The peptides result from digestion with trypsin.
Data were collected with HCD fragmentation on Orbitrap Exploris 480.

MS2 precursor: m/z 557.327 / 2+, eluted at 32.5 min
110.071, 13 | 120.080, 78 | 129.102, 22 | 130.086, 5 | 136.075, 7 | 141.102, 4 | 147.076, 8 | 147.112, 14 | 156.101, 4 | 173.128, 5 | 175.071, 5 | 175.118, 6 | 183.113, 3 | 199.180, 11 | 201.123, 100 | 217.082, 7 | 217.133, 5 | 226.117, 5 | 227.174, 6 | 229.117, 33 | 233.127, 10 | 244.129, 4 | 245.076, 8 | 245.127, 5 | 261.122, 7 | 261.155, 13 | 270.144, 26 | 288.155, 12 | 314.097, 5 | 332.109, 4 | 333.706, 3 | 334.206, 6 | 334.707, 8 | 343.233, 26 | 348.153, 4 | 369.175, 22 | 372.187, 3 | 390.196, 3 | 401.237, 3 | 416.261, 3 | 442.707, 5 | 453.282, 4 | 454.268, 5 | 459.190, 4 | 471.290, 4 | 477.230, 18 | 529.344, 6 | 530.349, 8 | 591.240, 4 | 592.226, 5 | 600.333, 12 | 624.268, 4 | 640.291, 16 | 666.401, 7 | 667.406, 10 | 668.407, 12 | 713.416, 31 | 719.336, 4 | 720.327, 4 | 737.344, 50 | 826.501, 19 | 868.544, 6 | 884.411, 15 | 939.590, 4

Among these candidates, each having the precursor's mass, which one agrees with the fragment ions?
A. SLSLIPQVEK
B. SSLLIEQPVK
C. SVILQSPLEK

Which one? B, SSLLIEQPVK. Matched b and y ions: 7 for A, 10 for B and 1 for C.

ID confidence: 0.99
Fragment annotation: 129.102 = y1-H2O | 130.086 = y1-NH3 | 147.076 = a2 | 147.112 = y1 | 175.071 = b2 | 270.144 = b3-H2O | 288.155 = b3 | 343.233 = y3 | 401.237 = b4 | 453.282 = y4-H2O | 454.268 = y4-NH3 | 471.290 = y4 | 600.333 = y5 | 713.416 = y6 | 826.501 = y7 | 939.590 = y8
Probably co-isolated: DIFPYSENK (2+), giving 229.117 = b2 | 261.155 = y2 | 390.196 = y3 | 477.230 = y4 | 640.291 = y5 | 737.344 = y6 | 884.411 = y7